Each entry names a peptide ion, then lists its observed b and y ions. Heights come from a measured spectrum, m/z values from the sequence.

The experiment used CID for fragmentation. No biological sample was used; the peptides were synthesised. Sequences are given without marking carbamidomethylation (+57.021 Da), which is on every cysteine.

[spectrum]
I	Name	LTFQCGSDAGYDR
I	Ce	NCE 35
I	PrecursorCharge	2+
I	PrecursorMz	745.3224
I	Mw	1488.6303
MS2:
(638.257 m/z, 100) y11 2+
(1000.379 m/z, 97) y9
(840.348 m/z, 72) y8
(510.231 m/z, 46) y4
(581.268 m/z, 41) y5
(696.295 m/z, 26) y6
(909.377 m/z, 23) b8
(1128.438 m/z, 22) y10
(783.327 m/z, 21) y7
(1275.506 m/z, 17) y11
(290.146 m/z, 15) y2
(688.780 m/z, 14) y12 2+
(650.297 m/z, 12) b5
(453.209 m/z, 11) y3
(490.266 m/z, 11) b4
(564.722 m/z, 11) y10 2+
(980.414 m/z, 10) b9
(1200.499 m/z, 10) b11
(1315.526 m/z, 9) b12
(500.693 m/z, 8) y9 2+
(707.318 m/z, 5) b6
(1037.436 m/z, 5) b10
(215.139 m/z, 3) b2
(794.350 m/z, 3) b7
(1376.554 m/z, 2) y12
(420.678 m/z, 1) y8 2+

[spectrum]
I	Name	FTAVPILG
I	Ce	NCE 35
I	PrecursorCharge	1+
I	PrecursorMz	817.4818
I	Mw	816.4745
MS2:
(399.260 m/z, 100) y4
(742.450 m/z, 70) b7
(629.366 m/z, 19) b6
(419.229 m/z, 7) b4
(498.329 m/z, 4) y5
(302.207 m/z, 3) y3
(516.282 m/z, 2) b5
(569.366 m/z, 2) y6
(320.160 m/z, 1) b3

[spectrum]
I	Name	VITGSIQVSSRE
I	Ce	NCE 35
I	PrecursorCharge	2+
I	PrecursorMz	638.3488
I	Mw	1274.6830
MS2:
(1063.538 m/z, 100) y10
(532.273 m/z, 97) y10 2+
(478.226 m/z, 90) y4
(564.822 m/z, 81) b11 2+
(705.353 m/z, 76) y6
(577.294 m/z, 50) y5
(798.472 m/z, 41) b8
(962.490 m/z, 36) y9
(391.194 m/z, 34) y3
(818.437 m/z, 29) y7
(699.404 m/z, 24) b7
(458.261 m/z, 21) b5
(571.345 m/z, 19) b6
(885.504 m/z, 19) b9
(905.469 m/z, 19) y8
(213.160 m/z, 14) b2
(304.162 m/z, 11) y2
(1128.637 m/z, 11) b11
(588.815 m/z, 10) y11 2+
(314.207 m/z, 9) b3
(972.536 m/z, 6) b10
(353.180 m/z, 4) y6 2+
(371.229 m/z, 3) b4
(453.238 m/z, 3) y8 2+

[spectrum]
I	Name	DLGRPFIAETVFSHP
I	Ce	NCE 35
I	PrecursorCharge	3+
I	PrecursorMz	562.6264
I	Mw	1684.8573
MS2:
(785.922 m/z, 100) y14 2+
(487.230 m/z, 52) y4
(550.790 m/z, 44) b10 2+
(600.325 m/z, 37) b11 2+
(500.267 m/z, 17) b9 2+
(673.859 m/z, 16) b12 2+
(435.745 m/z, 15) b8 2+
(586.298 m/z, 12) y5
(717.375 m/z, 12) b13 2+
(729.380 m/z, 11) y13 2+
(340.162 m/z, 8) y3
(687.346 m/z, 8) y6
(400.227 m/z, 7) b7 2+
(799.446 m/z, 7) b7
(500.759 m/z, 6) y9 2+
(539.294 m/z, 6) b5
(229.118 m/z, 5) b2
(870.483 m/z, 5) b8
(444.217 m/z, 4) y8 2+
(253.130 m/z, 3) y2
(816.389 m/z, 3) y7
(887.426 m/z, 3) y8
(344.177 m/z, 2) y6 2+
(408.698 m/z, 2) y7 2+
(442.241 m/z, 2) b4
(622.819 m/z, 2) y11 2+
(686.362 m/z, 2) b6
(999.526 m/z, 1) b9

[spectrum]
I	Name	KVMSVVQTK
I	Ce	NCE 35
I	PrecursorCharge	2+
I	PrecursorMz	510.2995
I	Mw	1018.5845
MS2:
(792.428 m/z, 100) y7
(891.497 m/z, 62) y8
(661.388 m/z, 31) y6
(475.287 m/z, 14) y4
(359.211 m/z, 10) b3
(228.171 m/z, 7) b2
(248.160 m/z, 7) y2
(386.723 m/z, 7) b7 2+
(545.312 m/z, 7) b5
(574.356 m/z, 7) y5
(644.380 m/z, 7) b6
(772.439 m/z, 7) b7
(873.486 m/z, 7) b8
(376.219 m/z, 3) y3

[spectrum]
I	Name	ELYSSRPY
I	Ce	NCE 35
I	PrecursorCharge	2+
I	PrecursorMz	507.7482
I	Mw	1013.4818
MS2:
(279.134 m/z, 100) y2
(386.685 m/z, 95) y6 2+
(609.299 m/z, 95) y5
(522.267 m/z, 64) y4
(435.235 m/z, 63) y3
(772.362 m/z, 52) y6
(833.415 m/z, 46) b7
(443.227 m/z, 43) y7 2+
(493.229 m/z, 38) b4
(182.081 m/z, 33) y1
(736.362 m/z, 31) b6
(417.211 m/z, 30) b7 2+
(243.134 m/z, 19) b2
(406.197 m/z, 13) b3
(368.685 m/z, 4) b6 2+
(885.446 m/z, 4) y7
(261.637 m/z, 2) y4 2+
(580.261 m/z, 1) b5

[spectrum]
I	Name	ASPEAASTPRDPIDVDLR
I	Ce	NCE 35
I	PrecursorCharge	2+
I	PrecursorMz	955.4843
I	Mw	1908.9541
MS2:
(827.462 m/z, 100) y7
(1083.506 m/z, 99) b11
(1622.766 m/z, 93) b16
(1408.670 m/z, 69) b14
(288.203 m/z, 56) y2
(502.298 m/z, 33) y4
(763.402 m/z, 21) y14 2+
(1525.797 m/z, 9) y14
(876.450 m/z, 5) y16 2+
(1735.850 m/z, 4) b17
(868.429 m/z, 3) b17 2+
(942.489 m/z, 3) y8
(968.480 m/z, 3) b10
(1293.643 m/z, 3) b13
(598.325 m/z, 2) y10 2+
(617.325 m/z, 2) y5
(1296.691 m/z, 2) y11
(1507.739 m/z, 2) b15
(403.230 m/z, 1) y3
(456.209 m/z, 1) b5
(715.326 m/z, 1) b8
(1180.559 m/z, 1) b12

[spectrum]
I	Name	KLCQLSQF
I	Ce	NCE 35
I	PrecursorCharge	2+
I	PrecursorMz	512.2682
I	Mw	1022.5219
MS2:
(858.450 m/z, 100) b7
(643.360 m/z, 79) b5
(730.392 m/z, 49) b6
(381.177 m/z, 35) y3
(494.261 m/z, 34) y4
(166.086 m/z, 33) y1
(429.729 m/z, 23) b7 2+
(530.276 m/z, 21) b4
(294.145 m/z, 18) y2
(402.217 m/z, 18) b3
(622.320 m/z, 12) y5
(782.350 m/z, 12) y6
(365.699 m/z, 10) b6 2+
(242.186 m/z, 7) b2
(322.183 m/z, 3) b5 2+
(895.434 m/z, 2) y7

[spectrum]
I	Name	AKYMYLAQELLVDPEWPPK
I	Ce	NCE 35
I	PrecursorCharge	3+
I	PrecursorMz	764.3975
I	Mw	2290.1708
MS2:
(975.987 m/z, 100) b16 2+
(868.420 m/z, 72) y7
(967.488 m/z, 72) y8
(341.218 m/z, 54) y3
(753.393 m/z, 42) y6
(712.386 m/z, 31) b12 2+
(662.852 m/z, 25) b11 2+
(1080.572 m/z, 22) y9
(969.486 m/z, 16) b8
(606.310 m/z, 14) b10 2+
(882.948 m/z, 11) b15 2+
(770.391 m/z, 10) b6
(1211.613 m/z, 10) b10
(657.307 m/z, 9) b5
(841.428 m/z, 9) b7
(527.298 m/z, 8) y4
(597.332 m/z, 6) y10 2+
(725.882 m/z, 6) y12 2+
(1024.514 m/z, 6) b17 2+
(377.200 m/z, 5) y6 2+
(656.340 m/z, 5) y5
(899.475 m/z, 5) y15 2+
(1098.529 m/z, 5) b9
(1324.697 m/z, 5) b11
(244.166 m/z, 4) y2
(484.248 m/z, 4) y8 2+
(494.243 m/z, 4) b4
(540.790 m/z, 4) y9 2+
(1073.040 m/z, 4) b18 2+
(1193.656 m/z, 3) y10
(329.157 m/z, 2) b5 2+
(434.714 m/z, 2) y7 2+
(485.247 m/z, 2) b8 2+
(549.768 m/z, 2) b9 2+
(661.853 m/z, 2) y11 2+
(818.426 m/z, 2) b14 2+
(964.995 m/z, 2) y16 2+
(1046.527 m/z, 2) y17 2+
(1423.765 m/z, 2) b12
(1322.699 m/z, 1) y11